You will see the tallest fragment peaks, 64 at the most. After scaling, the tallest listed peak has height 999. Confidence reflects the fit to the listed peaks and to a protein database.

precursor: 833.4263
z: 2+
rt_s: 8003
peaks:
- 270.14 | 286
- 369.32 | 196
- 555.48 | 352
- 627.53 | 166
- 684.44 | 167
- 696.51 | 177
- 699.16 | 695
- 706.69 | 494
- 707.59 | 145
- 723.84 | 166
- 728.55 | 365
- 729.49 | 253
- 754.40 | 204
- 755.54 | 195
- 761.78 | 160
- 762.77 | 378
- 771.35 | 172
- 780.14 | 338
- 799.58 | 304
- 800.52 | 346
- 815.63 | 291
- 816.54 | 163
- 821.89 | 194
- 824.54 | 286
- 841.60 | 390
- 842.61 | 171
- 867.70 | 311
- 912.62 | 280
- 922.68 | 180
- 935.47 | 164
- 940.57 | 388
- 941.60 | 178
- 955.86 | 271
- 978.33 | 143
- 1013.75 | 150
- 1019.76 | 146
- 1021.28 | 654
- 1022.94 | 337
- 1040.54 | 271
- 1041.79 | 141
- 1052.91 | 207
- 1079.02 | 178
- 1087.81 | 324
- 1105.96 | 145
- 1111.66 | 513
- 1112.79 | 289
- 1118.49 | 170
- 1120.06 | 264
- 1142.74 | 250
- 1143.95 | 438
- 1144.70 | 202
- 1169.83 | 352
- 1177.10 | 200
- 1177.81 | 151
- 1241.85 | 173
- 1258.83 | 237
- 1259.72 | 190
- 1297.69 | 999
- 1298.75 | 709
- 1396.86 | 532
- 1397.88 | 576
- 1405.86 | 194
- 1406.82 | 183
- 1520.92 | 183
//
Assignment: (+57.02)-VLVGAEQLDEFFNK 80%
Assignments: [(555.48, "y4"), (684.44, "y5"), (799.58, "y6"), (912.62, "y7"), (1040.54, "y8"), (1169.83, "y9"), (1297.69, "y11"), (1396.86, "y12"), (699.16, "y12++"), (270.14, "b2"), (369.32, "b3"), (754.40, "b7"), (867.70, "b8"), (1111.66, "b10"), (1258.83, "b11"), (1405.86, "b12"), (1241.85, "b11-NH3"), (824.54, "prec-H2O++"), (1112.79, "b10 13C"), (1259.72, "b11 13C"), (1298.75, "y11 13C"), (1397.88, "y12 13C"), (1406.82, "b12 13C")]

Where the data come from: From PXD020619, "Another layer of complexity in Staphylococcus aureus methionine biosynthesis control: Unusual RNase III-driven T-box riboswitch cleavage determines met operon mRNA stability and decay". Species: Staphylococcus aureus subsp. aureus str. Newman. The sample: strain: Newman; material: cells; medium: chemically defined medium without methionine; treatment: methionine addition after methionine deprivation; dose: 10 mM methionine; time: 240 min after methionine addition; method: Orbitrap Elite, label-free. The digestion used trypsin. Method used for fragmentation: CID. The fragment scans are low resolution (about ±0.5 m/z).